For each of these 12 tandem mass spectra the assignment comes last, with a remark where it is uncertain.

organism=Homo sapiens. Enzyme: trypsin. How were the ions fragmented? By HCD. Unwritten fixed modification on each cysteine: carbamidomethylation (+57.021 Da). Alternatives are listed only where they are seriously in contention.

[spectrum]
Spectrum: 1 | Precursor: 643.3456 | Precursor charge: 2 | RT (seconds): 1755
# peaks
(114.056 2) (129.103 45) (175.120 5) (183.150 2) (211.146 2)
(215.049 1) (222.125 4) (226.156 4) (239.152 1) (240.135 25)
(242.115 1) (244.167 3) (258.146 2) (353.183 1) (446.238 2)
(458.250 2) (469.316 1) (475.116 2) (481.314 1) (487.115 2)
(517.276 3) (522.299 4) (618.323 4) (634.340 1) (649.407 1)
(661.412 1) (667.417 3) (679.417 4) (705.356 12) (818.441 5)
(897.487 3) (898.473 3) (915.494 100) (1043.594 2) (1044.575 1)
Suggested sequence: [Carbamyl]-AQKPLSTAAAER (confidence 0.90)
Identified fragments: 175.12 y1; 183.15 internal PL-CO; 211.15 internal PL; 226.16 internal KP; 353.18 y7^2; 446.24 y4; 458.25 y9^2; 517.28 y5; 522.30 y10^2; 618.32 y6; 634.34 p-H2O^2; 705.36 y7; 818.44 y8; 897.49 y9-H2O; 898.47 y9-NH3; 915.49 y9; 1043.59 y10

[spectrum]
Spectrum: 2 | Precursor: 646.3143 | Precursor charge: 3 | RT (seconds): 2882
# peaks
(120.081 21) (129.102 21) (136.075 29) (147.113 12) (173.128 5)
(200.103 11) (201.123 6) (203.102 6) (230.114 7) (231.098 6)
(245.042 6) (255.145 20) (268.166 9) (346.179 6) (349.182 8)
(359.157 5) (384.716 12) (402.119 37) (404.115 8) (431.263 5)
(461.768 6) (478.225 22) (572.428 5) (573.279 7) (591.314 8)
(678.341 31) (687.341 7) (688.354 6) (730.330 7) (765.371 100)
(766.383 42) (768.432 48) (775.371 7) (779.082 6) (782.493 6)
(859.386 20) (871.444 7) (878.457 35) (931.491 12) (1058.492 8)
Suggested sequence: TQGQDSLEAQLSSLESSR selected as M+1 (confidence 0.90)
Identified fragments: 230.11 b2; 349.18 y3; 478.23 y4; 591.31 y5; 678.34 y6; 730.33 b7; 765.37 y7; 859.39 b8; 878.46 y8; 1058.49 b10

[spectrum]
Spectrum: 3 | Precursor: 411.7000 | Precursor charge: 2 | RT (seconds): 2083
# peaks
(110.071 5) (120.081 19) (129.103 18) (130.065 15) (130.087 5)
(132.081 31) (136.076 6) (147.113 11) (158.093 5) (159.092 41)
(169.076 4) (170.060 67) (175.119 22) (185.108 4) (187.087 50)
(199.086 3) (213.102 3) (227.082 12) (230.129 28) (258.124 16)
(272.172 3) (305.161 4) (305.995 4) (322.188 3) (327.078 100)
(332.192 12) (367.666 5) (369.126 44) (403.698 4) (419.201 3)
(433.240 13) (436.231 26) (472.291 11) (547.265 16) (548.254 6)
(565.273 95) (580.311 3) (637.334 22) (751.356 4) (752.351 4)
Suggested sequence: AWENFR (confidence 0.99)
Identified fragments: 120.08 imm. F; 158.09 y1-NH3; 159.09 imm. W; 175.12 y1; 230.13 a2; 258.12 b2; 305.16 y2-NH3; 322.19 y2; 367.67 y5-NH3^2; 419.20 y3-NH3; 436.23 y3; 547.27 y4-H2O; 565.27 y4; 751.36 y5

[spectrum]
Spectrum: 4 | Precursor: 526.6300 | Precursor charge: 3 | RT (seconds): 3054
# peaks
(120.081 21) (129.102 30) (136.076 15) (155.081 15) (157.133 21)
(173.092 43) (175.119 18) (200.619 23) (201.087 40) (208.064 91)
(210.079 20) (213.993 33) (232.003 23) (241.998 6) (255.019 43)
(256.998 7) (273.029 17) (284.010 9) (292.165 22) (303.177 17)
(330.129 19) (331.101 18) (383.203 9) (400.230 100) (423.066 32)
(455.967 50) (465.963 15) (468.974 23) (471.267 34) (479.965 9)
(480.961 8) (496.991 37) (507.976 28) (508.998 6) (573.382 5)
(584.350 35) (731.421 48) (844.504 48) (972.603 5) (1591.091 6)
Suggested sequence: AEEIYKLFLAPGAR (confidence 0.99)
Identified fragments: 120.08 imm. F; 136.08 imm. Y; 155.08 internal PG; 173.09 a2; 175.12 y1; 200.62 y4^2; 201.09 b2; 292.17 internal YK; 303.18 y3; 330.13 b3; 383.20 y4-NH3; 400.23 y4; 471.27 y5; 584.35 y6; 731.42 y7; 844.50 y8; 972.60 y9

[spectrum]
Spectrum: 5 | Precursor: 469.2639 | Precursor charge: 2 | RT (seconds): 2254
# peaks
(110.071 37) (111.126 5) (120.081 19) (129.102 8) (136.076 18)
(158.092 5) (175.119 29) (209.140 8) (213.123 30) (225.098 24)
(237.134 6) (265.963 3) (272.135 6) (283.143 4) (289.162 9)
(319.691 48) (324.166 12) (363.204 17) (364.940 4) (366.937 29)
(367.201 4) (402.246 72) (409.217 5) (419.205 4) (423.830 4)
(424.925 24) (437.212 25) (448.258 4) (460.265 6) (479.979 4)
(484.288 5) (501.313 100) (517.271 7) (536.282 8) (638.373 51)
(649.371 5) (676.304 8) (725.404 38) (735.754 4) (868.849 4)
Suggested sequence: [Acetyl]-GLSHVLNR (confidence 0.99)
Identified fragments: 110.07 imm. H; 158.09 y1-NH3; 175.12 y1; 209.14 internal HV-CO; 213.12 b2; 225.10 internal SH; 237.13 internal HV; 272.14 y2-NH3; 289.16 y2; 319.69 y5^2; 324.17 internal SHV; 363.20 y6^2; 402.25 y3; 409.22 a4; 419.21 b4-H2O; 437.21 b4; 484.29 y4-NH3; 501.31 y4; 536.28 b5; 638.37 y5; 649.37 b6; 725.40 y6

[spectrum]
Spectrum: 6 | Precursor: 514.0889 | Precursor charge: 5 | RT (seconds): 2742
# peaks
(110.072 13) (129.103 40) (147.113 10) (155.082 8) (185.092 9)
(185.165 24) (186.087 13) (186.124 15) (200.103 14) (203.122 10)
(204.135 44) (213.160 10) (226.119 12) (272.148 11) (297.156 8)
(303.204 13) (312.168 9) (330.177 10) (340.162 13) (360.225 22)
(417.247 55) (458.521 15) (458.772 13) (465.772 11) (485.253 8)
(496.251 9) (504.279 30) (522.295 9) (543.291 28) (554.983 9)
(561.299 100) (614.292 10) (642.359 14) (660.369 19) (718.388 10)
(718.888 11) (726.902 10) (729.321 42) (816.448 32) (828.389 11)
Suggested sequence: [Acetyl]-AANKSKGQSSLALHKVIMVGSGGVGK (confidence 0.90)
Identified fragments: 110.07 imm. H; 129.10 y1-H2O; 147.11 y1; 185.09 b2; 185.17 internal VI-CO; 186.09 internal AN; 186.12 y2-H2O; 204.14 y2; 213.16 internal VI; 272.15 y7-H2O^2; 303.20 y3; 312.17 internal NKS-H2O; 330.18 internal NKS; 360.23 y4; 417.25 y5; 496.25 b5-H2O; 504.28 y6; 543.29 y7-H2O; 554.98 b16^3; 561.30 y7; 642.36 b6; 660.37 y8; 718.39 b14^2; 718.89 b14^2+i

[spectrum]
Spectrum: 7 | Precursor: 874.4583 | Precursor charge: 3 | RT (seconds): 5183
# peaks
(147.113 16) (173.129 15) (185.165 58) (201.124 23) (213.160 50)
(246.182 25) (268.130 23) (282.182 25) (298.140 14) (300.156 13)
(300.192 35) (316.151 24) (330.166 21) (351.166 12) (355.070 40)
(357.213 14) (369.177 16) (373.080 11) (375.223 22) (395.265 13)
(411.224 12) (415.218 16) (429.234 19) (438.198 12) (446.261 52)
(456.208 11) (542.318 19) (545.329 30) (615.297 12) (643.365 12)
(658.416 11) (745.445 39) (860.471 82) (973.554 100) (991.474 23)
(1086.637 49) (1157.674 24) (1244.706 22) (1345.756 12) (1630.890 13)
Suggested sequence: LVSLETSCTPSTTSAILDSLVAEVK (confidence 0.99)
Identified fragments: 147.11 y1; 173.13 internal SL-CO; 185.17 a2; 201.12 internal SL; 213.16 b2; 246.18 y2; 282.18 b3-H2O; 298.14 internal LDS-H2O; 300.16 internal VAE; 300.19 b3; 316.15 internal LDS; 330.17 internal SLE; 357.21 y3-H2O; 375.22 y3; 395.27 b4-H2O; 415.22 internal DSLV; 429.23 y4-NH3; 446.26 y4; 542.32 b5; 545.33 y5; 643.37 b6; 658.42 y6; 745.45 y7; 860.47 y8; 973.55 y9; 991.47 b9; 1086.64 y10; 1157.67 y11; 1244.71 y12; 1345.76 y13; 1630.89 y16

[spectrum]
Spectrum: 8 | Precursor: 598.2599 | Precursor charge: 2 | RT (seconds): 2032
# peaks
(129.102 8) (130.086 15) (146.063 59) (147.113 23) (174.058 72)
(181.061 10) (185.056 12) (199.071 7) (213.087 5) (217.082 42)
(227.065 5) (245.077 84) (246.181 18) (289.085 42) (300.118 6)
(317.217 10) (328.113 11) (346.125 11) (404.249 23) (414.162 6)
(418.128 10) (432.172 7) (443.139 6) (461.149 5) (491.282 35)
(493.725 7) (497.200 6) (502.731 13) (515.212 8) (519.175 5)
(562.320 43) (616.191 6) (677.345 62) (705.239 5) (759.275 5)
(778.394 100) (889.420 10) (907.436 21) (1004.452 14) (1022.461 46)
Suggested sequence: [Acetyl]-MDETDASSAVK (confidence 0.99)
Identified fragments: 129.10 y1-H2O; 130.09 y1-NH3; 146.06 a1; 147.11 y1; 174.06 b1; 199.07 internal TD-H2O; 217.08 internal TD; 227.07 internal DE-H2O; 245.08 internal DE; 246.18 y2; 289.09 b2; 317.22 y3; 328.11 internal DET-H2O; 346.13 internal DET; 404.25 y4; 418.13 b3; 461.15 internal DETD; 491.28 y5; 502.73 y10-H2O^2; 519.18 b4; 562.32 y6; 616.19 b5-H2O; 677.35 y7; 705.24 b6; 778.39 y8; 889.42 y9-H2O; 907.44 y9; 1004.45 y10-H2O; 1022.46 y10

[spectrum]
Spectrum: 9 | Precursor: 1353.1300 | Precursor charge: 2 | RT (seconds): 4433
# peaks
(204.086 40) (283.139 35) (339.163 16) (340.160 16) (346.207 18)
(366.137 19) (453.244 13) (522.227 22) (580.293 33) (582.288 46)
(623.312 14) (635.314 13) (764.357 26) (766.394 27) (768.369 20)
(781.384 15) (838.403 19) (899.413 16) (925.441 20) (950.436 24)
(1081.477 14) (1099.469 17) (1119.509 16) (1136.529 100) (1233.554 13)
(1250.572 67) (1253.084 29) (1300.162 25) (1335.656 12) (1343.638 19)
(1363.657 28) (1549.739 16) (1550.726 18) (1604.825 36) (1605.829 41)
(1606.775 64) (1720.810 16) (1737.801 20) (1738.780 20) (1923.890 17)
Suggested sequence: Q[Deamidated]APGQGLEWMGWINPNSGGTNYAQK (confidence 0.65); alternatively QAPGQGLEWMGWINPNSGGTNYAQK selected as M+1 (confidence 0.30)
Identified fragments under the best match: 283.14 internal PGQ; 340.16 internal PGQG; 346.21 y3; 453.24 internal PGQGL; 522.23 b6-H2O; 582.29 internal PGQGLE; 623.31 y5; 635.31 b7-H2O; 764.36 b8-H2O; 781.38 y7; 838.40 y8; 925.44 y9; 950.44 b9-H2O; 1081.48 b10-H2O; 1119.51 y11-NH3; 1136.53 y11; 1233.55 y12-NH3; 1250.57 y12; 1253.08 y23^2; 1363.66 y13; 1549.74 y14; 1606.78 y15; 1737.80 y16; 1923.89 y17

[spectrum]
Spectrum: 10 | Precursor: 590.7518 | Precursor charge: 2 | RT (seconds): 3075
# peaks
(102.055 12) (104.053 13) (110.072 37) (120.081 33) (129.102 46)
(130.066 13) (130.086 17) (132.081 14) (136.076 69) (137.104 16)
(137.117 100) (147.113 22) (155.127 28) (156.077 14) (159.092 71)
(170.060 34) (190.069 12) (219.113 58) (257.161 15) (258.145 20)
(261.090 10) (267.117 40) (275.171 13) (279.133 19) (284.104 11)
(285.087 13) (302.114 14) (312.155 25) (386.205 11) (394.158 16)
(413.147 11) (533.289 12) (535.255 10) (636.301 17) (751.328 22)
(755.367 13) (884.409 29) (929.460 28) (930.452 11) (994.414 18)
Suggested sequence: WN[Deamidated]QDTMEQK (confidence 0.98)
Identified fragments: 102.06 imm. E; 104.05 imm. M; 129.10 y1-H2O; 130.09 y1-NH3; 147.11 y1; 159.09 imm. W; 257.16 y2-H2O; 258.15 y2-NH3; 275.17 y2; 284.10 b2-H2O; 285.09 b2-NH3; 302.11 b2; 386.21 y3-H2O; 413.15 b3-NH3; 535.26 y4; 636.30 y5; 751.33 y6; 994.41 y8

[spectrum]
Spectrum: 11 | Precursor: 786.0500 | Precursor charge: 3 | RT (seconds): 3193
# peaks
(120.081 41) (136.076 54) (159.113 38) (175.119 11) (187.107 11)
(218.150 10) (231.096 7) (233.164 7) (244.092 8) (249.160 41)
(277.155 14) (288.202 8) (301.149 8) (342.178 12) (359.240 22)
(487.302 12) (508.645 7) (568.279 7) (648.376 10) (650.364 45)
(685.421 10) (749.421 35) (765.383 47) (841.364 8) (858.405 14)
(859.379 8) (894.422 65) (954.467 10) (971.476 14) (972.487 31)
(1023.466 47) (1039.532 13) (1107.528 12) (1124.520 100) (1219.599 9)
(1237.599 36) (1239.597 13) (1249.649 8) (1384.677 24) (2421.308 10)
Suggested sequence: SVNESLNNLFITEEDYQALR selected as M+1 (confidence 0.75); alternatively SVNESLNN[Deamidated]LFITEEDYQALR (confidence 0.05); alternatively SVNESLN[Deamidated]NLFITEEDYQALR (confidence 0.05)
Identified fragments under the best match: 120.08 imm. F; 136.08 imm. Y; 159.11 a2; 175.12 y1; 187.11 b2; 231.10 internal TE; 244.09 internal NE; 288.20 y2; 301.15 b3; 342.18 internal LNN; 359.24 y3; 487.30 y4; 650.36 y5; 765.38 y6; 841.36 b8-NH3; 858.41 b8; 894.42 y7; 954.47 b9-NH3; 971.48 b9; 972.49 b9+i; 1023.47 y8; 1124.52 y9; 1219.60 y10-H2O; 1237.60 y10; 1384.68 y11

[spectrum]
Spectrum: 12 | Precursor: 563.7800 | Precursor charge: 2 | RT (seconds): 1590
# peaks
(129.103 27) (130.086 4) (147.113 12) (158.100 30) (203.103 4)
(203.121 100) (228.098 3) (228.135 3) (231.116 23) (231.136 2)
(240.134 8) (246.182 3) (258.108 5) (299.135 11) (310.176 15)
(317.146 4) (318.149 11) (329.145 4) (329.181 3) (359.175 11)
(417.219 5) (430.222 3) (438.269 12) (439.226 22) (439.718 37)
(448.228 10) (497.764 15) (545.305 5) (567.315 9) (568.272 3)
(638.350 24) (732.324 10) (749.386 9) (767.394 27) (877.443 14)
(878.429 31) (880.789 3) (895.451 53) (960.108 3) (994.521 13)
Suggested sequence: MVQEAEKYK selected as M+1 (confidence 0.90)
Identified fragments: 129.10 y1-H2O; 130.09 y1-NH3; 147.11 y1; 203.12 a2; 228.14 internal VQ; 231.12 b2; 258.11 internal QE; 310.18 y2; 329.15 internal QEA; 329.18 internal AEK; 359.18 b3; 438.27 y3; 439.23 y7-H2O^2; 439.72 y7-NH3^2; 448.23 y7^2; 497.76 y8^2; 567.32 y4; 638.35 y5; 749.39 y6-H2O; 767.39 y6; 877.44 y7-H2O; 878.43 y7-NH3; 895.45 y7; 994.52 y8